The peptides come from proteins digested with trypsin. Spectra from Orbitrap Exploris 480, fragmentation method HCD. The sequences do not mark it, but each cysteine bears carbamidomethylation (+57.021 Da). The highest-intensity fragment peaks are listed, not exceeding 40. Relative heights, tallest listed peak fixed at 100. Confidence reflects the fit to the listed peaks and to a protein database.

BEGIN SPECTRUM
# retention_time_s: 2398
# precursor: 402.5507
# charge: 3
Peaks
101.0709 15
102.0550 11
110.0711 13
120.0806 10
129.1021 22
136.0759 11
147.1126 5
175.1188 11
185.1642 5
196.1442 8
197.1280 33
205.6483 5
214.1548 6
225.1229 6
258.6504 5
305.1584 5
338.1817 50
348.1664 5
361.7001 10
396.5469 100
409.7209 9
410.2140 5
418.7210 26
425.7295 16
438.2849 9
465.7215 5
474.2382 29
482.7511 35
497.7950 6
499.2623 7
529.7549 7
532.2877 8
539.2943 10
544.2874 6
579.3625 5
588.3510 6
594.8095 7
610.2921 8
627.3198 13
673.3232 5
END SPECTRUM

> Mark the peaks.
175.1188,y1
338.1817,y2
305.1584,y4++
361.7001,y5++
418.7210,y6++
482.7511,y7++
539.2943,y8++
409.7209,y6-H2O++
474.2382,y7-NH3++
225.1229,b2-NH3
425.7295,b7-H2O++
101.0709,a1
214.1548,a2
396.5469,precursor-H2O+++
499.2623,int. NLRD
136.0759,immonium Y

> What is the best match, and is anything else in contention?
QLQNLRDYR
Match probability: 99%

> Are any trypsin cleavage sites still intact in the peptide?
Cleavage was missed after R6, for a total of 1.